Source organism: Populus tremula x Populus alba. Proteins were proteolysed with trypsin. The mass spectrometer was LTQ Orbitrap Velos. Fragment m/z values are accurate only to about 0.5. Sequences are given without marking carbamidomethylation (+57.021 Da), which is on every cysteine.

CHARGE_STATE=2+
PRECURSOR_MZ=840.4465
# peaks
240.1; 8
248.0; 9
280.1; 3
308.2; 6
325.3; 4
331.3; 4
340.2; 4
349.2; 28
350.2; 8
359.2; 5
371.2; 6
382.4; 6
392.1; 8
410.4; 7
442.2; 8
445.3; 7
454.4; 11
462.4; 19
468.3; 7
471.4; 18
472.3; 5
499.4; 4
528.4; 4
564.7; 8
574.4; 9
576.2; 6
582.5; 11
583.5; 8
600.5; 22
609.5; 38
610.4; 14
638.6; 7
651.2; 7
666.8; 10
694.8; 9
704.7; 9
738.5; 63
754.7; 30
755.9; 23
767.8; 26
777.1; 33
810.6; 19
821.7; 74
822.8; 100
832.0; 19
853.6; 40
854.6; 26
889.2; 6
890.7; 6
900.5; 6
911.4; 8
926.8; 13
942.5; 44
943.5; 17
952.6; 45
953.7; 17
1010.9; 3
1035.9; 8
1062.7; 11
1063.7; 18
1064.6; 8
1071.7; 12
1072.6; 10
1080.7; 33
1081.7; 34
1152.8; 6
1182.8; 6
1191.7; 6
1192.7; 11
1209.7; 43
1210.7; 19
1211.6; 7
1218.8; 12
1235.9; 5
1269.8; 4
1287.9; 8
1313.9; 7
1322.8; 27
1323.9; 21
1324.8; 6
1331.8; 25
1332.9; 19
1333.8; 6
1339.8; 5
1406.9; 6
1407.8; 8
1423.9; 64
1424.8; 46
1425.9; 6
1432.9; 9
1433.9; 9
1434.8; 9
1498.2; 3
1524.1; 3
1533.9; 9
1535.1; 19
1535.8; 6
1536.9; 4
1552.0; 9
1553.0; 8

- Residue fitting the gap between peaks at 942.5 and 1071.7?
  A difference of 129.2 is observed; it matches glutamate (E), residue mass 129.0.

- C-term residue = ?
  Lysine (K).

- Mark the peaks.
  y12 at 1423.9, y6 at 738.5, y12+i at 1424.8, y8 at 952.6, b8 at 942.5, y10 at 1209.7, y7 at 853.6, y5 at 609.5, y9 at 1080.7, y3 at 349.2, y11 at 1322.8, b13²⁺ or y13-H2O²⁺ at 767.8, y7+i at 854.6, b11 at 1331.8, b5 at 600.5, y11+i at 1323.9, y10+i at 1210.7, b7-NH3 at 810.6, b11+i at 1332.9, y4 at 462.4, b4 at 471.4, y8+i at 953.7, b8+i at 943.5, y5+i at 610.4, b9 at 1071.7, b10 at 1218.8, y10-NH3 at 1192.7, y9-H2O at 1062.7, b5-H2O at 582.5, b4-NH3 at 454.4, b9+i at 1072.6, b12+i at 1433.9, y13 at 1552.0, b13 at 1533.9, b12 at 1432.9, y13+i at 1553.0, y3+i at 350.2, b11-H2O at 1313.9, y4-NH3 at 445.3, y12-NH3 at 1406.9, y10-H2O at 1191.7, b4+i at 472.3, y3-H2O at 331.3

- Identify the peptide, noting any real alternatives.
  KQTLEQVDEFLTTK 99%

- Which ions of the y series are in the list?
  y3, y4, y5, y6, y7, y8, y9, y10, y11, y12 and y13.